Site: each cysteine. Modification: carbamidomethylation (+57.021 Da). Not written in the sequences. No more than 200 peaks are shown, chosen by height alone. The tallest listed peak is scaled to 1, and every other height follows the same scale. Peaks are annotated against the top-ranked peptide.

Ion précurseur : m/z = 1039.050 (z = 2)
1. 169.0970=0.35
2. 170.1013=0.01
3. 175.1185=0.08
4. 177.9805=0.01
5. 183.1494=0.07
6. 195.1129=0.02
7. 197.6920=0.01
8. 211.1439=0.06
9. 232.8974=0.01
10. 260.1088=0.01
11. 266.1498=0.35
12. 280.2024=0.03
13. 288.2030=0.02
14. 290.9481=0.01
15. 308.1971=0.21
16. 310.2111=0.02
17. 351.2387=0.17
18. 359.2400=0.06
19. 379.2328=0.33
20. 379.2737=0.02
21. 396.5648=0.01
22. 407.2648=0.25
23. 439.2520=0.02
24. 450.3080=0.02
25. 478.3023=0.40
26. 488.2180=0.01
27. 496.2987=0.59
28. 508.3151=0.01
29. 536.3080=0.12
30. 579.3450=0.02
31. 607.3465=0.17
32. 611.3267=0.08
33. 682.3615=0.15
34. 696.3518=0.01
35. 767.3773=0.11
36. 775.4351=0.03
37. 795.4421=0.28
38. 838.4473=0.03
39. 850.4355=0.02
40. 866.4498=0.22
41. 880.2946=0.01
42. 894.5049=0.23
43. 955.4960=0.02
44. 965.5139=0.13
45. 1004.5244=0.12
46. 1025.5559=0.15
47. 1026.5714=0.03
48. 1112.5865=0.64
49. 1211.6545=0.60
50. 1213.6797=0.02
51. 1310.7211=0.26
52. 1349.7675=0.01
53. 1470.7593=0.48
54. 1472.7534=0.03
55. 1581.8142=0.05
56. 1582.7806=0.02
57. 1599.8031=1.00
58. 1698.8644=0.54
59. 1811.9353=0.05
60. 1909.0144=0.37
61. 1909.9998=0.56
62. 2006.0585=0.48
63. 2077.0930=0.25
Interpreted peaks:
| m/z | ion |
|---|---|
| 175.1185 | y1 +R |
| 288.2030 | y2 +I |
| 359.2400 | y3 +A |
| 496.2987 | y4 +H |
| 611.3267 | y5 +D |
| 682.3615 | y6 +A |
| 795.4421 | y7 +L |
| 894.5049 | y8 +V |
| 1025.5559 | y9 +M |
| 1112.5865 | y10 +S |
| 1211.6545 | y11 +V |
| 1310.7211 | y12 +V |
| 1470.7593 | y13 +C |
| 1599.8031 | y14 +E |
| 1698.8644 | y15 +V |
| 1811.9353 | y16 +I |
| 1909.0144 | y17 +P |
| 2006.0585 | y18 +P |
| 169.0970 | b2 +AP |
| 266.1498 | b3 +P |
| 379.2328 | b4 +I |
| 478.3023 | b5 +V |
| 607.3465 | b6 +E |
| 767.3773 | b7 +C |
| 866.4498 | b8 +V |
| 965.5139 | b9 +V |
| 1581.8142 | b15 |
| 1582.7806 | y14-NH3 |
| 351.2387 | a4 |
| 450.3080 | a5 |
| 838.4473 | a8 |
| 2077.0930 | precursor |
| 183.1494 | internal PI-CO |
| 195.1129 | internal PP |
| 211.1439 | internal PI |
| 260.1088 | internal CV |
| 308.1971 | internal PPI |
| 310.2111 | internal PIV |
| 407.2648 | internal PPIV |
| 439.2520 | internal PIVE |
| 488.2180 | internal VECV |
| 536.3080 | internal PPIVE |
| 170.1013 | b2 M+1 |
Likeliest peptide: APPIVECVVSMVLADHAIR, probability 0.99
Chemical formula: C91H153N25O26S2; Calculated mass: 2076.0860 Da; Matched intensity: 90%; Bonds covered: 18 of 18; Protein: Chorismate synthase (aroC, A0A060HMH8); Location: 339-357; Taxon: Nitrososphaera viennensis

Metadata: Source organism: Nitrososphaera viennensis EN76. Protease used: trypsin. MS/MS acquired on Q Exactive Plus. The software merged each recognised isotope cluster into one peak at charge 1.